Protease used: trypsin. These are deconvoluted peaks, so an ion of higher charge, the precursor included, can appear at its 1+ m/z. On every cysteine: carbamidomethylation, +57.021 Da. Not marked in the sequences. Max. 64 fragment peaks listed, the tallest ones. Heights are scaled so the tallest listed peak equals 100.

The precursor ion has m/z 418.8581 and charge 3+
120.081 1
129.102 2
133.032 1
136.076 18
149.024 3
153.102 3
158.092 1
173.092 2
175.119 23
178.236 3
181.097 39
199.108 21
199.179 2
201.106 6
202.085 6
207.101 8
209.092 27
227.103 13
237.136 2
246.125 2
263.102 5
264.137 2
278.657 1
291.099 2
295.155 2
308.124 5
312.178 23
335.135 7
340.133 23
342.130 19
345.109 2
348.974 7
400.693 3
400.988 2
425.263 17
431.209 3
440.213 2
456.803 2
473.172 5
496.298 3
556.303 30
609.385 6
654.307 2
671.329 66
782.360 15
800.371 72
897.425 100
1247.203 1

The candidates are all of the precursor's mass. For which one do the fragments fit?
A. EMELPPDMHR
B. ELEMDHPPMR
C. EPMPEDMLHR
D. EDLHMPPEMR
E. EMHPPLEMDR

C fits best. Tally of matched b and y ions: 2 for A, 1 for B, 10 for C, 1 for D and 1 for E.

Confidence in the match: 0.99
Assignments: 158.092 = y1-NH3, 175.119 = y1, 199.108 = a2, 209.092 = b2-H2O, 227.103 = b2, 278.657 = y4^2, 295.155 = y2-NH3, 312.178 = y2, 340.133 = b3-H2O, 342.130 = internal PED, 400.693 = y6^2, 425.263 = y3, 440.213 = y7-H2O^2, 473.172 = internal MPED, 556.303 = y4, 654.307 = y5-NH3, 671.329 = y5, 782.360 = y6-H2O, 800.371 = y6, 897.425 = y7